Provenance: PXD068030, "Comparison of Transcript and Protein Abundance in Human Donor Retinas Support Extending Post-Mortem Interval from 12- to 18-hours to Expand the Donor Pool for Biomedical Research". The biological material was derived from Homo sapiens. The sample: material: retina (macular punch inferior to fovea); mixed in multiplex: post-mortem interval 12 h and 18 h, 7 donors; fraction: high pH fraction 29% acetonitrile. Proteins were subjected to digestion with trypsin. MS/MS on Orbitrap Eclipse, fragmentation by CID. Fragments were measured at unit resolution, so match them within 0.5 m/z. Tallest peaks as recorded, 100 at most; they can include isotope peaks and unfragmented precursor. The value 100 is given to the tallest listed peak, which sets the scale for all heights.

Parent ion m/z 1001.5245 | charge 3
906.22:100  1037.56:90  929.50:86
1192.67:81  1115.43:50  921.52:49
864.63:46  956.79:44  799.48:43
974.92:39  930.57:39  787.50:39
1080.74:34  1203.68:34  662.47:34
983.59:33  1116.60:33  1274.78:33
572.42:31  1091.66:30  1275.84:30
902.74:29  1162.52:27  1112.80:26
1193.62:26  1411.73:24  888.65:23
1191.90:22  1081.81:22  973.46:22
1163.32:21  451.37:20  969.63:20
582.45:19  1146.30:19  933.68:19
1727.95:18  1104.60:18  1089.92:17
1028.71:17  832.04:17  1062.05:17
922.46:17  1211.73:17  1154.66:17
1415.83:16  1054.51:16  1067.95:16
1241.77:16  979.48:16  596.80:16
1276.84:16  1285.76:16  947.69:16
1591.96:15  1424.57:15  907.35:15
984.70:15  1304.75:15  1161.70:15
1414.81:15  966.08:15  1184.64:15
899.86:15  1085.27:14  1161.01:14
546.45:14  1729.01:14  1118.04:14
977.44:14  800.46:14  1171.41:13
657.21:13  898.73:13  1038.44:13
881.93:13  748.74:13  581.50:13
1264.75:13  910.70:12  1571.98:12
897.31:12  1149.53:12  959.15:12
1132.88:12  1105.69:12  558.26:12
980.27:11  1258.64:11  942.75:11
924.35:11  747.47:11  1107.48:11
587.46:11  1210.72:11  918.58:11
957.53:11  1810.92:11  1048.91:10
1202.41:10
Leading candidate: (+304.21)-TGSLDEALTPNTSPAQWPGITC(+57.02)LIR
How sure: 0.90
Close rivals: n/a
Mods: a TMTpro tag on the N-terminus and carbamidomethylation on C22 | Elemental formula: C125[13C]7H213N33[15N]2O42S | From protein: DmX-like protein 1 (DMXL1, Q9Y485) | Location: 2278-2302 | Order taken from the database: T1-E6, A7-L8, P10-S13, P14-Q16, P18-I20, T21-I24
Marked peaks:
662.47,y5
787.50,b13-H2O^2
906.22,y16^2
929.50,y8
930.57,y8 M+1
956.79,y17^2
1028.71,b17-H2O^2
1037.56,b17^2
1048.91,y19^2
1091.66,b8
1115.43,y9
1116.60,y9 M+1
1171.41,b20^2
1192.67,b9
1193.62,b9 M+1
1411.73,y12
1414.81,b24^2
1591.96,b13
1810.92,y16